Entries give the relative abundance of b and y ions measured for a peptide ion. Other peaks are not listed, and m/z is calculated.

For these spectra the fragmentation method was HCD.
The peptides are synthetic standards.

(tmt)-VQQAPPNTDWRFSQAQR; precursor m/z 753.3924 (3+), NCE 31
175.119 148 y1+
329.239 111 b1+
457.297 74 b2+
539.781 999 y8++
585.356 111 b3+
656.393 296 b4+
736.374 74 y6+
801.892 111 y13++
837.411 37 y14++
901.440 37 y15++
965.469 111 y16++
1042.529 74 b16++
1180.616 333 b9+

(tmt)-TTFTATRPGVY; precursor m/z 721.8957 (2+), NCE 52
182.081 240 y1+
281.150 130 y2+
331.218 729 b1+
338.171 20 y3+
432.266 999 b2+
435.224 190 y4+
579.334 749 b3+
591.325 70 y5+
680.382 569 b4+
692.373 20 y6+
751.419 190 b5+
763.410 50 y7+
852.466 40 b6+

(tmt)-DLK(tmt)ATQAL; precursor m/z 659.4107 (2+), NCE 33
132.102 30 y1+
203.139 20 y2+
331.198 20 y3+
345.197 230 b1+
432.245 10 y4+
443.792 150 b4++
458.281 50 b2+
494.316 260 b5++
558.345 999 b6++
593.863 949 b7++
815.539 30 b3+
860.540 70 y6+
886.576 30 b4+
973.624 100 y7+
987.624 40 b5+

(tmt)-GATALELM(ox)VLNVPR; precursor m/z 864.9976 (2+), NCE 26
175.119 150 y1+
272.172 949 y2+
287.192 240 b1+
358.229 649 b2+
371.240 320 y3+
459.276 500 b3+
485.283 360 y4+
530.314 589 b4+
598.367 280 y5+
643.398 609 b5+
772.440 999 b6+
844.471 310 y7+
885.524 410 b7+
957.555 609 y8+
1032.560 290 b8+
1086.598 360 y9+
1199.682 350 y10+
1244.712 280 b10+
1270.719 270 y11+
1371.766 270 y12+
1457.823 460 b12+

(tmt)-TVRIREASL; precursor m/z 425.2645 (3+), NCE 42
132.102 999 y1+
219.134 442 y2+
293.697 819 b3++
331.218 802 b1+
350.239 115 b4++
422.754 65 y7++
428.290 131 b5++
430.286 393 b2+
472.288 82 y8++
492.811 65 b6++
528.330 115 b7++
575.315 279 y5+
586.387 33 b3+
688.399 131 y6+
699.471 65 b4+
943.568 65 y8+

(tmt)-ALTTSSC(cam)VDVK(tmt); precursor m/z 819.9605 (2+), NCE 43
301.207 999 b1+
376.276 480 y1+
414.291 500 b2+
475.344 619 y2+
515.339 280 b3+
590.371 140 y3+
616.387 130 b4+
689.440 40 y4+
703.419 80 b5+
790.451 60 b6+
849.470 30 y5+
936.502 40 y6+
950.481 50 b7+
1023.534 30 y7+
1049.550 20 b8+
1124.582 20 y8+
1164.577 90 b9+
1225.630 10 y9+

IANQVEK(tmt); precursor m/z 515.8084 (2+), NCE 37
185.128 140 b2+
299.171 80 b3+
376.276 410 y1+
427.230 80 b4+
505.318 999 y2+
604.387 599 y3+
732.445 140 y4+
846.488 60 y5+
917.525 40 y6+

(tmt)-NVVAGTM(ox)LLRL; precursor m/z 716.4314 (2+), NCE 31
132.102 14 y1+
288.203 100 y2+
344.213 885 b1+
401.287 71 y3+
443.282 999 b2+
542.350 714 b3+
613.387 400 b4+
650.884 542 b10++
661.407 43 y5+
670.409 143 b5+
771.456 143 b6+
819.476 157 y7+
890.513 200 y8+
918.492 171 b7+
989.581 257 y9+
1031.576 114 b8+
1088.650 114 y10+
1144.660 57 b9+

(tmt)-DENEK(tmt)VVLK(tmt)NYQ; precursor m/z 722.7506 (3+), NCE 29
147.076 141 y1+
310.140 76 y2+
345.197 478 b1+
424.183 33 y3+
474.240 271 b2+
537.795 695 b5++
587.329 999 b6++
588.283 109 b3+
636.864 956 b7++
693.406 521 b8++
725.463 510 y8++
781.441 369 y4+
789.985 87 y9++
847.006 228 y10++
872.035 87 b9++
894.525 434 y5+
911.527 293 y11++
929.056 76 b10++
993.593 293 y6+
1074.583 54 b5+
1092.661 119 y7+
1173.652 76 b6+
1272.720 87 b7+